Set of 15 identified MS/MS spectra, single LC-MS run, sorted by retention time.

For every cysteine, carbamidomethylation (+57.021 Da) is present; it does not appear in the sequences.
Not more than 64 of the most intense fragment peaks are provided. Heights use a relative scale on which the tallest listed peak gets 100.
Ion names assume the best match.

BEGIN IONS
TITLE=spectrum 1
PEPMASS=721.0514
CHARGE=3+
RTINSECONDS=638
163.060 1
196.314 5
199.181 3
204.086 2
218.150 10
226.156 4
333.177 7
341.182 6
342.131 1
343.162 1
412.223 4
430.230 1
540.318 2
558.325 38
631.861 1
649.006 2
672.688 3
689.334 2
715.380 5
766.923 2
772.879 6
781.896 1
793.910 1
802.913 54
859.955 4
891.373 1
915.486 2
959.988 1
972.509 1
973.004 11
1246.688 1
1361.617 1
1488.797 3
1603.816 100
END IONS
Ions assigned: a2 = 199.181; y2 = 218.150; internal PK = 226.156; y3 = 333.177; internal DPK = 341.182; internal PED = 342.131; y5-H2O = 540.318; y5 = 558.325; b12^2+ = 631.861; prec-NH3^3+ = 715.380; b15-NH3^2+ = 793.910; b18^2+ = 972.509; b14 = 1488.797; b15 = 1603.816
Peptide: LIANRPRPEGSAPEDPKDAK
Confidence: 0.90
Formula: C92H153N29O31
Theoretical neutral mass: 2160.1287 Da
Backbone bonds with an ion: 5 of 19
Order not shown by the fragments: L1-A12, P13-E14, P16-K17, A19-K20

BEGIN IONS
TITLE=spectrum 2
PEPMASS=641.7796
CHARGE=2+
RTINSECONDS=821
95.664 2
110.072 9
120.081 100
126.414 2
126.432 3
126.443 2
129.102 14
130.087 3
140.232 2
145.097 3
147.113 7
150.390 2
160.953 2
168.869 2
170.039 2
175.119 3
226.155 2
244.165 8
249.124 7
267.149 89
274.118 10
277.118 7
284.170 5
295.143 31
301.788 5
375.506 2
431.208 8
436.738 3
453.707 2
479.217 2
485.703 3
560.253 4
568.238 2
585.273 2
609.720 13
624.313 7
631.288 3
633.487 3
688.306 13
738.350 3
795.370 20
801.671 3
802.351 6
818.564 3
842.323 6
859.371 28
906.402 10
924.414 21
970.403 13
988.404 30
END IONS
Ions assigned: immonium H = 110.072; immonium F = 120.081; y1-H2O = 129.102; y1-NH3 = 130.087; y1 = 147.113; internal FE-CO = 249.124; a2 = 267.149; internal FE = 277.118; y2 = 284.170; b2 = 295.143; y3 = 431.208; y9-H2O^2+ = 485.703; y4 = 560.253; y10^2+ = 568.238; y6-CH4SO = 624.313; y5 = 631.288; y6 = 688.306; y7-CH4SO = 738.350; y8-CH4SO = 795.370; y7 = 802.351; y8 = 859.371; y9-CH4SO = 924.414; y9-H2O = 970.403; y9 = 988.404
Peptide: FFEGNGAEM(+15.99)HK
Confidence: 0.99
Formula: C56H79N15O18S
Theoretical neutral mass: 1281.5448 Da
Backbone bonds with an ion: 10 of 10
Order not shown by the fragments: none

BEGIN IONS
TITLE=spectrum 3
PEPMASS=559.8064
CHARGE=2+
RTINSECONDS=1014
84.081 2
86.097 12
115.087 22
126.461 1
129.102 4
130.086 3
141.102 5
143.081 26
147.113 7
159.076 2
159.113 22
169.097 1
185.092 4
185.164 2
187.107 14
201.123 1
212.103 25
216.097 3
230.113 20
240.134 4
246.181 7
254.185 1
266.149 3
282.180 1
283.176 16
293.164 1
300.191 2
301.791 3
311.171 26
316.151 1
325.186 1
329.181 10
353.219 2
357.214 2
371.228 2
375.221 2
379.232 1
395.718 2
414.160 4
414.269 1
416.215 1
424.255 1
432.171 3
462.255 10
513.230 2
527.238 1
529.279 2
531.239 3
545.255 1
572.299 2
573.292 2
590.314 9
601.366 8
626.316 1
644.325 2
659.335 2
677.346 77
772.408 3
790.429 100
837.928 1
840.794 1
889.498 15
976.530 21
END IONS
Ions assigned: immonium K-NH3 = 84.081; immonium L/I = 86.097; a2 = 115.087; y1-H2O = 129.102; y1-NH3 = 130.086; b2 = 143.081; y1 = 147.113; internal AS = 159.076; internal SV-CO = 159.113; internal SV-H2O = 169.097; internal SV = 187.107; internal IS = 201.123; b3-H2O = 212.103; internal SQ = 216.097; b3 = 230.113; y2 = 246.181; internal SVI-H2O = 282.180; internal SVI = 300.191; b4-H2O = 311.171; internal SEV = 316.151; b4 = 329.181; y3-H2O = 357.214; internal ASVI = 371.228; y3 = 375.221; y7^2+ = 395.718; internal ISQS = 416.215; b5-H2O = 424.255; internal SQSE = 432.171; y4 = 462.255; y5-H2O = 572.299; y5-NH3 = 573.292; y5 = 590.314; y6-H2O = 659.335; y6 = 677.346; y7 = 790.429; y8 = 889.498; y9 = 976.530
Peptide: AASVISQSEVK
Confidence: 0.99
Formula: C47H83N13O18
Theoretical neutral mass: 1117.5979 Da
Backbone bonds with an ion: 9 of 10
Order not shown by the fragments: none

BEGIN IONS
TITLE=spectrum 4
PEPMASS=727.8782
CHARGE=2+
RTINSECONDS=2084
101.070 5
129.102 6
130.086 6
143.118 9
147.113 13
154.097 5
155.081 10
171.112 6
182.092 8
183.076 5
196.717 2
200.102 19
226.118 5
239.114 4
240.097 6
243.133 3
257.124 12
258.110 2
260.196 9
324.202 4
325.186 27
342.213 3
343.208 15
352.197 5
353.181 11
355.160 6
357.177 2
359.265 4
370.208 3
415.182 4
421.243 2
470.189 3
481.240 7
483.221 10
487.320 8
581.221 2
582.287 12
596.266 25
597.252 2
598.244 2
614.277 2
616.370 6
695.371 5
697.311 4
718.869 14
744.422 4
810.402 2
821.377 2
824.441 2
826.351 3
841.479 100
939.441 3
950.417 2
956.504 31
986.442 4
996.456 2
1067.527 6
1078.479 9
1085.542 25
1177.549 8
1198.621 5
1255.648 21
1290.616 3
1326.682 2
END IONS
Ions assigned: a1 = 101.070; y1-H2O = 129.102; y1-NH3 = 130.086; internal GL-CO = 143.118; y1 = 147.113; internal GL = 171.112; b2-H2O = 182.092; b2-NH3 = 183.076; b2 = 200.102; internal PQ = 226.118; b3-H2O = 239.114; b3-NH3 = 240.097; internal LE = 243.133; b3 = 257.124; internal QE = 258.110; y2 = 260.196; a4 = 342.213; b4-H2O = 352.197; b4-NH3 = 353.181; internal PQE = 355.160; internal EQV = 357.177; y3 = 359.265; b4 = 370.208; internal GLED = 415.182; y7^2+ = 421.243; internal EDPQ = 470.189; b5-H2O = 481.240; internal PQEQ = 483.221; y4 = 487.320; internal PQEQV = 582.287; b6-H2O = 596.266; b6-NH3 = 597.252; b6 = 614.277; y5 = 616.370; internal PQEQVI = 695.371; prec-H2O^2+ = 718.869; y6 = 744.422; b8-H2O = 821.377; y7-NH3 = 824.441; y7 = 841.479; b9-H2O = 950.417; y8 = 956.504; y9-H2O = 1067.527; b10-H2O = 1078.479; y9 = 1085.542; b11-H2O = 1177.549; y10 = 1198.621; y11 = 1255.648; b12-H2O = 1290.616; y12 = 1326.682
Peptide: QAGLEDPQEQVIK
Confidence: 0.99
Formula: C62H103N17O23
Theoretical neutral mass: 1453.7413 Da
Backbone bonds with an ion: 12 of 12
Order not shown by the fragments: none

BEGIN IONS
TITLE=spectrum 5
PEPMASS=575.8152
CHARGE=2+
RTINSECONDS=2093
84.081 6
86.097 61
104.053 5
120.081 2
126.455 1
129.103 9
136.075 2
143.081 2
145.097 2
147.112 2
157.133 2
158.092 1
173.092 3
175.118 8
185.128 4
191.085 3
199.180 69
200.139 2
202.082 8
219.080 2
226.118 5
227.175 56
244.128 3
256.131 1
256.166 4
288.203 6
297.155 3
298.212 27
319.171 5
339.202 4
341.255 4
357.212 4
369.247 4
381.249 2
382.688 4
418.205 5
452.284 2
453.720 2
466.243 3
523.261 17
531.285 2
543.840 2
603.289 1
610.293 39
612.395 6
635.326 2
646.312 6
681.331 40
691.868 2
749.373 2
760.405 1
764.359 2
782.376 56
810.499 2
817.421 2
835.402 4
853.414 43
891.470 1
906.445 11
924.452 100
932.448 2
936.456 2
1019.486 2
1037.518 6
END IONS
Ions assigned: immonium L/I = 86.097; immonium F = 120.081; internal AA = 143.081; internal AT-CO = 145.097; internal LA-CO = 157.133; y1-NH3 = 158.092; internal AT = 173.092; y1 = 175.118; internal LA = 185.128; a2 = 199.180; internal AAT-H2O = 226.118; b2 = 227.175; internal AAT = 244.128; internal LAA = 256.166; b3 = 298.212; y3 = 319.171; a4 = 341.255; internal LAAT = 357.212; b4 = 369.247; y8-H2O^2+ = 382.688; y9-H2O^2+ = 418.205; b5-H2O = 452.284; y10-H2O^2+ = 453.720; y4 = 466.243; y5 = 523.261; y6 = 610.293; y7 = 681.331; y8-H2O = 764.359; y8 = 782.376; y9-H2O = 835.402; y9 = 853.414; y10-H2O = 906.445; y10 = 924.452
Peptide: LLAATASGFSGR
Confidence: 0.99
Formula: C50H83N15O16
Theoretical neutral mass: 1149.6142 Da
Backbone bonds with an ion: 9 of 11
Order not shown by the fragments: S10-G11

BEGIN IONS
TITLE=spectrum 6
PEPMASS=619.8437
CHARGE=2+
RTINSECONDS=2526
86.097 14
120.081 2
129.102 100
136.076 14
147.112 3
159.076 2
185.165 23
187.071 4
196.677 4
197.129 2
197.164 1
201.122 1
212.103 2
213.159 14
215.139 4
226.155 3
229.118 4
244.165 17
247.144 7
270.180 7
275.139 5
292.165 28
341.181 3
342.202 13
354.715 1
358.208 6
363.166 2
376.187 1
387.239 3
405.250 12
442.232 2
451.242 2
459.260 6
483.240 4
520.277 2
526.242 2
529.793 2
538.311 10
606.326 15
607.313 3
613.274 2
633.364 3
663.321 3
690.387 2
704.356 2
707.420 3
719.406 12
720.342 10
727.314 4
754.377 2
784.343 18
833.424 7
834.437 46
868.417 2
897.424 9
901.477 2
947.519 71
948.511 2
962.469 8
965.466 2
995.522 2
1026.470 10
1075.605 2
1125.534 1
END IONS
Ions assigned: immonium L/I = 86.097; immonium F = 120.081; y1-H2O = 129.102; immonium Y = 136.076; y1 = 147.112; internal ID-CO = 201.122; internal NP = 212.103; y2-H2O = 226.155; internal ID = 229.118; y2 = 244.165; b2-NH3 = 275.139; b2 = 292.165; y3-NH3 = 341.181; internal IDI = 342.202; y3 = 358.208; internal FTN = 363.166; internal DIF = 376.187; b3-H2O = 387.239; b3 = 405.250; y4-NH3 = 442.232; y4 = 459.260; b4 = 520.277; y9-NH3^2+ = 529.793; y9^2+ = 538.311; y5 = 606.326; b5 = 633.364; y6 = 719.406; y7 = 834.437; y8 = 947.519; b8 = 995.522; y9 = 1075.605
Peptide: YKIDIFTNPK
Confidence: 0.99
Formula: C59H91N13O16
Theoretical neutral mass: 1237.6707 Da
Backbone bonds with an ion: 9 of 9
Order not shown by the fragments: none

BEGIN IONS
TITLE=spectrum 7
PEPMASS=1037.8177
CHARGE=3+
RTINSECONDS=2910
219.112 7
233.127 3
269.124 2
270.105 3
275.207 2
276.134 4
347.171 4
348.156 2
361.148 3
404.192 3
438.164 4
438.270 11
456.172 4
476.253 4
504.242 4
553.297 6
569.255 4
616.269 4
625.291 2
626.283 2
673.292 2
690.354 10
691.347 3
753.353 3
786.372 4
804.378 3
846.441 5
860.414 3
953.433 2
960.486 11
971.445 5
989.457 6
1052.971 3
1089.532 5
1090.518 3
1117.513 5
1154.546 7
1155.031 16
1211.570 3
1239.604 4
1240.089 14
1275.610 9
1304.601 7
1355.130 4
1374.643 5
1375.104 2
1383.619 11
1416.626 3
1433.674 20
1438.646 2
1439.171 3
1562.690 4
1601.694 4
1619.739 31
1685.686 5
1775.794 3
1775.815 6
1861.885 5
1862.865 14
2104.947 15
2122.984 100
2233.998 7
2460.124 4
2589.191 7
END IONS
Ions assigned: b2 = 219.112; y2 = 275.207; internal FQ = 276.134; b3 = 347.171; internal PYS = 348.156; b4 = 404.192; y3 = 438.270; internal PYSGV = 504.242; y4 = 553.297; b6-H2O = 616.269; b7-H2O = 673.292; y5 = 690.354; b8-H2O = 786.372; b8 = 804.378; y7 = 846.441; y8 = 960.486; b10-H2O = 971.445; b10 = 989.457; y9 = 1089.532; y20-NH3^2+ = 1117.513; y21^2+ = 1154.546; y10 = 1275.610; y26-NH3^2+ = 1374.643; y12 = 1433.674; y27-NH3^2+ = 1438.646; y14 = 1619.739; y16 = 1775.815; y17 = 1862.865; y19-H2O = 2104.947; y19 = 2122.984; y20-NH3 = 2233.998; y24-H2O = 2589.191
Peptide: AFQGTEGLGQPYSGVGEGTWENGVHDYKK
Confidence: 0.99
Formula: C138H199N37O46
Theoretical neutral mass: 3110.4370 Da
Backbone bonds with an ion: 17 of 28
Order not shown by the fragments: A1-F2, T5-L8, G9-Q10, P11-Y12, G14-V15, G16-E17, G18-T19, G23-V24

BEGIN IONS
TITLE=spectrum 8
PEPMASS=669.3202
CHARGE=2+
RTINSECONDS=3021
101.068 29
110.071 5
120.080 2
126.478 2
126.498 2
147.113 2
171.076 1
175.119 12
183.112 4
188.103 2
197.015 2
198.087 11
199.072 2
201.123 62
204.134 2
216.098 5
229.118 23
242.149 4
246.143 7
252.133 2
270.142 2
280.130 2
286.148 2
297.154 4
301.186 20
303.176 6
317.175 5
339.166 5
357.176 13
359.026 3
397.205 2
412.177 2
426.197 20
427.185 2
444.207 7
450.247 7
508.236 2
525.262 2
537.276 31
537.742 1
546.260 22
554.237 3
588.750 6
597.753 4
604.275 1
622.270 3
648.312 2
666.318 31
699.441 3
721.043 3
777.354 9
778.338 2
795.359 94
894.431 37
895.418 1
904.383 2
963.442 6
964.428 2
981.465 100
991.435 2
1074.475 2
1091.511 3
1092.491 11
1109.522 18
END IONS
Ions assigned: immonium F = 120.080; y1 = 175.119; internal QS-CO = 188.103; internal QS-H2O = 198.087; a2 = 201.123; internal QS = 216.098; b2 = 229.118; internal LQ = 242.149; y2-NH3 = 286.148; y2 = 303.176; b3-H2O = 339.166; b3 = 357.176; b4-H2O = 426.197; b4-NH3 = 427.185; b4 = 444.207; y3 = 450.247; b5-H2O = 525.262; y4 = 537.276; y9-H2O^2+ = 546.260; y5-H2O = 648.312; y5 = 666.318; y6-H2O = 777.354; y6-NH3 = 778.338; y6 = 795.359; y7 = 894.431; y8-H2O = 963.442; y8-NH3 = 964.428; y8 = 981.465; y9-H2O = 1091.511; y9-NH3 = 1092.491; y9 = 1109.522
Peptide: DLQSVEESFQR
Confidence: 0.99
Formula: C56H88N16O22
Theoretical neutral mass: 1336.6259 Da
Backbone bonds with an ion: 9 of 10
Order not shown by the fragments: D1-L2

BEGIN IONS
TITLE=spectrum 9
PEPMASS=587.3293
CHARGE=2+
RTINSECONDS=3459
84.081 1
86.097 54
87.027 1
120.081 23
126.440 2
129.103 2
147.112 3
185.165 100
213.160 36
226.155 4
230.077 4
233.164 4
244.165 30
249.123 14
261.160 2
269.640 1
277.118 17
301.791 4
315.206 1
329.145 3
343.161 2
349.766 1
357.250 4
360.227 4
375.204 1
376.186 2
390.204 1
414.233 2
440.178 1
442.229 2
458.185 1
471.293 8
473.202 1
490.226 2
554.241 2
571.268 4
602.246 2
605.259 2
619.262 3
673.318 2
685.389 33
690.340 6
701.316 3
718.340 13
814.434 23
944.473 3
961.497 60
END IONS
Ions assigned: immonium K-NH3 = 84.081; immonium L/I = 86.097; immonium F = 120.081; y1-H2O = 129.103; y1 = 147.112; a2 = 185.165; b2 = 213.160; y2-H2O = 226.155; internal DN = 230.077; internal IF-CO = 233.164; y2 = 244.165; internal FE-CO = 249.123; internal IF = 261.160; internal FE = 277.118; internal VDN = 329.145; internal DNL = 343.161; y3 = 357.250; b3 = 360.227; internal FEV = 376.186; internal IFE = 390.204; internal VDNL = 442.229; internal EVDN = 458.185; y4 = 471.293; y6 = 685.389; y7 = 814.434; y8-NH3 = 944.473; y8 = 961.497
Peptide: VIFEVDNLPK
Confidence: 0.99
Formula: C55H88N12O16
Theoretical neutral mass: 1172.6441 Da
Backbone bonds with an ion: 7 of 9
Order not shown by the fragments: V1-I2, V5-D6

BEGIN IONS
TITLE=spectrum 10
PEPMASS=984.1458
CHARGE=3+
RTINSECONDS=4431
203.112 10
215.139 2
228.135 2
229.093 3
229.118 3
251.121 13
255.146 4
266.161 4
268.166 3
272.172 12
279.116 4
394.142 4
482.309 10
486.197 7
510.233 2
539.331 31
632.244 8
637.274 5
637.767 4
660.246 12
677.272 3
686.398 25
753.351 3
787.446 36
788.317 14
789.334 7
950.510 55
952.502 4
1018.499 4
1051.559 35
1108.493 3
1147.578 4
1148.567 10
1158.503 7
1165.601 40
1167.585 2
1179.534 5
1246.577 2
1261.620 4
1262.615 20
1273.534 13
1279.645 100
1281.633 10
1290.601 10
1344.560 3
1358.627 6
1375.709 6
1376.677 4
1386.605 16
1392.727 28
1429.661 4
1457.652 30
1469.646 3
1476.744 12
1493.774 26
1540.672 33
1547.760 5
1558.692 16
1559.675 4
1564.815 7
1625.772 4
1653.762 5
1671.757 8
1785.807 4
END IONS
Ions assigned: internal TI = 215.139; internal IN = 228.135; internal NN = 229.093; internal DL = 229.118; a2 = 251.121; y2-NH3 = 255.146; internal HK = 266.161; internal GPL = 268.166; y2 = 272.172; b2 = 279.116; b3 = 394.142; y4 = 482.309; internal PSWD = 486.197; internal DEHK = 510.233; y5 = 539.331; b10^2+ = 637.274; b5 = 660.246; y6 = 686.398; y7 = 787.446; y8 = 950.510; y9 = 1051.559; y10-NH3 = 1148.567; b9 = 1158.503; y10 = 1165.601; y11-NH3 = 1262.615; b10 = 1273.534; y11 = 1279.645; a11 = 1358.627; y12-NH3 = 1375.709; b11 = 1386.605; y12 = 1392.727; a12 = 1429.661; b12 = 1457.652; y13-NH3 = 1476.744; y13 = 1493.774; b13 = 1558.692; y14 = 1564.815; b14-H2O = 1653.762
Peptide: FMDEHKPSWDLATINNTYTFGPLPR
Confidence: 0.99
Formula: C135H196N34O39S
Theoretical neutral mass: 2949.4120 Da
Backbone bonds with an ion: 17 of 24
Order not shown by the fragments: F1-M2, E4-H5, K6-W9, P22-L23, P24-R25

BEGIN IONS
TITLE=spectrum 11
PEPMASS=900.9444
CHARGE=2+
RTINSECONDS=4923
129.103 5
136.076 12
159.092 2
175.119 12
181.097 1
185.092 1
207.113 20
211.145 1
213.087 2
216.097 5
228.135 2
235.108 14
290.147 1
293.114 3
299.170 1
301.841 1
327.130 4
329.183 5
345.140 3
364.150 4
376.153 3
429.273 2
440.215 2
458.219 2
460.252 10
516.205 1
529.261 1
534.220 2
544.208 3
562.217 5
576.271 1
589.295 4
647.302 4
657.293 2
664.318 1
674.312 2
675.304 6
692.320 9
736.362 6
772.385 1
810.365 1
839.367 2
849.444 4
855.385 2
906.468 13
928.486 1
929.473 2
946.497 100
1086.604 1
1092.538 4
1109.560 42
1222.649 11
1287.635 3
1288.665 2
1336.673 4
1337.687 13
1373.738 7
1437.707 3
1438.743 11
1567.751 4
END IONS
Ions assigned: immonium Y = 136.076; y1 = 175.119; a2 = 207.113; internal PL = 211.145; internal TN = 216.097; internal NL = 228.135; b2 = 235.108; y2 = 290.147; internal YE = 293.114; internal ETN-H2O = 327.130; internal TNL = 329.183; internal ETN = 345.140; b3 = 364.150; y4 = 460.252; b5-NH3 = 562.217; y5 = 589.295; b6-H2O = 674.312; b6-NH3 = 675.304; b6 = 692.320; y6 = 736.362; y7 = 849.444; b7 = 855.385; y8-H2O = 928.486; y8-NH3 = 929.473; y8 = 946.497; y9-NH3 = 1092.538; y9 = 1109.560; y10 = 1222.649; y11 = 1336.673
Peptide: AYETNLYPLFEGLDR
Confidence: 0.99
Formula: C83H121N19O26
Theoretical neutral mass: 1799.8730 Da
Backbone bonds with an ion: 12 of 14
Order not shown by the fragments: A1-Y2, G12-L13

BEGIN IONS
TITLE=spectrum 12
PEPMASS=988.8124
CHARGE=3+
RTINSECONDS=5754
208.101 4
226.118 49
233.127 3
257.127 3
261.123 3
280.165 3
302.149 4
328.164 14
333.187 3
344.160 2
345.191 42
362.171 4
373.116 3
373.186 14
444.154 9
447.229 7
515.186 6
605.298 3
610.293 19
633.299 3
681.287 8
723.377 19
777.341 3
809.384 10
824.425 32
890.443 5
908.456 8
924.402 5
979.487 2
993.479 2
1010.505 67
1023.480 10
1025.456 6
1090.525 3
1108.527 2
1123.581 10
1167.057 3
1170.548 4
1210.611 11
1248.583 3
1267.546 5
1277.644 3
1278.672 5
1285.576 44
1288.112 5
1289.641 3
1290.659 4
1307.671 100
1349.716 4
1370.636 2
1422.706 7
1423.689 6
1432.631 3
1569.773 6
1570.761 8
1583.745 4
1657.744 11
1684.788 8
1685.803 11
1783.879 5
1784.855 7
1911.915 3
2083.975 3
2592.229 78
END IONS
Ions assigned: b3 = 226.118; internal PY-CO = 233.127; internal PY = 261.123; y3 = 333.187; internal PYT-H2O = 344.160; a4 = 345.191; internal PYT = 362.171; b4 = 373.186; y4 = 447.229; y5 = 610.293; b6 = 633.299; internal PYTFGD = 681.287; y6 = 723.377; y7 = 824.425; y8-NH3 = 993.479; y8 = 1010.505; y9 = 1123.581; y10 = 1210.611; y22-NH3^2+ = 1288.112; y11-NH3 = 1290.659; y11 = 1307.671; y12 = 1422.706; y13 = 1569.773; b15 = 1657.744; y14 = 1684.788; y14 13C = 1685.803; y15 = 1783.879; y18 = 2083.975; y22 = 2592.229
Peptide: GPAFPYTFGDKVDFDPSIWTLYNGTR
Confidence: 0.99
Formula: C140H194N32O40
Theoretical neutral mass: 2963.4130 Da
Backbone bonds with an ion: 17 of 25
Order not shown by the fragments: G1-A3, P5-Y6, T7-F8, G9-K11, G24-R26

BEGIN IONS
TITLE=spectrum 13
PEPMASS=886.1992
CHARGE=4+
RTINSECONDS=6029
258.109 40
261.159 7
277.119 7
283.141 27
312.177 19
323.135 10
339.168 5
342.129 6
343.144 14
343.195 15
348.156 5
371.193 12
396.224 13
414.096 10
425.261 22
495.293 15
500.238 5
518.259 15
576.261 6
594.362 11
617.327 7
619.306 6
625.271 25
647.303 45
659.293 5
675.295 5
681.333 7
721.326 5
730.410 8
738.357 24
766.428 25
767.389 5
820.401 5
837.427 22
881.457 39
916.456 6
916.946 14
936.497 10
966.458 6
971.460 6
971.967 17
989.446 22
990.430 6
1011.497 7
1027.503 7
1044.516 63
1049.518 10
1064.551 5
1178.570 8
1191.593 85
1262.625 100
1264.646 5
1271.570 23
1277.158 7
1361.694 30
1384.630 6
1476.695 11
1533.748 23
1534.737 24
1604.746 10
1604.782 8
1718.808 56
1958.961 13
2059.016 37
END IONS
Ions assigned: b3 = 258.109; y4-NH3^2+ = 261.159; internal FE = 277.119; internal PGQ = 283.141; y2 = 312.177; internal PNM = 343.144; a4 = 343.195; b4 = 371.193; internal PGQL = 396.224; y3 = 425.261; internal PGQLV = 495.293; b5 = 518.259; internal PGQLVV = 594.362; a6 = 619.306; internal PNMPGQ = 625.271; b6 = 647.303; y6 = 766.428; y7 = 881.457; y16^2+ = 916.456; y17-NH3^2+ = 971.967; b9 = 989.446; y8-NH3 = 1027.503; y8 = 1044.516; y9 = 1191.593; y10 = 1262.625; b12 = 1271.570; y23^2+ = 1277.158; y11 = 1361.694; y12 = 1476.695; y13 = 1533.748; y14 = 1604.782; y15 = 1718.808; y18 = 2059.016
Peptide: AADLFEPNMPGQLVVQLNAGDVAFYDNNILHR
Confidence: 0.90
Formula: C158H241N43O48S
Theoretical neutral mass: 3540.7460 Da
Backbone bonds with an ion: 20 of 31
Order not shown by the fragments: A1-D3, P7-M9, P10-Q12, L13-V14, V15-Q16, N27-I29, H31-R32

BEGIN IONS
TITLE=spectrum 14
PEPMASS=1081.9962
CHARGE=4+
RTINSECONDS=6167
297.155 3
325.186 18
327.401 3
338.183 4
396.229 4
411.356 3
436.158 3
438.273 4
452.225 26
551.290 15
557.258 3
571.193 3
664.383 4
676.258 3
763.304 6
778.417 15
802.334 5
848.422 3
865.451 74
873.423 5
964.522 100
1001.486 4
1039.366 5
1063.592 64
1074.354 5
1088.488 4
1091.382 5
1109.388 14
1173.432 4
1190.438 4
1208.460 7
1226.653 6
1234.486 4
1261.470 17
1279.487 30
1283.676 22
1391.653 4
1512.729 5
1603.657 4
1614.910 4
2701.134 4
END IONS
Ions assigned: internal APQ = 297.155; internal PQV = 325.186; y2 = 338.183; internal PQVL = 438.273; y3 = 452.225; y4 = 551.290; y5 = 664.383; b8 = 763.304; y6 = 778.417; y7-NH3 = 848.422; y7 = 865.451; y8 = 964.522; y9 = 1063.592; b11-H2O = 1091.382; b11 = 1109.388; b12-H2O = 1190.438; b12 = 1208.460; y10 = 1226.653; b13 = 1279.487; y11 = 1283.676; b16 = 1603.657
Peptide: SVGSSCNACDAVAPQVLCFQQSFWNNNGYVVSNLVNYR
Confidence: 0.90
Formula: C186H278N54O60S3
Theoretical neutral mass: 4323.9524 Da
Backbone bonds with an ion: 15 of 37
Order not shown by the fragments: S1-A8, C9-A11, P14-V16, L17-N27, Y37-R38

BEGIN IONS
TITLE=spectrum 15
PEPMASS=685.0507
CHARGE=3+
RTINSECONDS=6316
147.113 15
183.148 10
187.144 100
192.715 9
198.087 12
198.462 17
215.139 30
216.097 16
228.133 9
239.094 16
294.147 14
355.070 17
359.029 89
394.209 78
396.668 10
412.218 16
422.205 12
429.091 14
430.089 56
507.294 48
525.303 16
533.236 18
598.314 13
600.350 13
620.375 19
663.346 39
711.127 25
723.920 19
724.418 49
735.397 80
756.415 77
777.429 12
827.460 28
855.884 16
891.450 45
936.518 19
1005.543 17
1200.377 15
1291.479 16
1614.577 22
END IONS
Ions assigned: y1 = 147.113; a2 = 187.144; b2 = 215.139; y2 = 294.147; internal PPAQ = 394.209; b4-H2O = 412.218; y3 = 422.205; internal PPAQL = 507.294; b5-H2O = 525.303; y4-NH3 = 533.236; internal PPAQLL = 620.375; y5 = 663.346; y7-CH4SO = 827.460; y7 = 891.450; b9 = 936.518
Peptide: TLNTLPPAQLLDILQQM(+15.99)K
Confidence: 0.90
Formula: C91H157N23O28S
Theoretical neutral mass: 2052.1289 Da
Backbone bonds with an ion: 7 of 17
Order not shown by the fragments: T1-L2, N3-Q9, D12-I13, L14-Q15

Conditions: The sample was taken from Sordaria macrospora. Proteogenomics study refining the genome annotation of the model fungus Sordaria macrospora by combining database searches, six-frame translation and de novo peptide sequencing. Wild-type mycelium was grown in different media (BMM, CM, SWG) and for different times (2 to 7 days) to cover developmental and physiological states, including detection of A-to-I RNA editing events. The sample: strain: R19027 (wild type); genotype: wild type; genome: PRJNA391581; material: mycelium; time: 7 days; medium: BMM liquid medium; method: trypsin digestion, pH 8. The digestion used trypsin.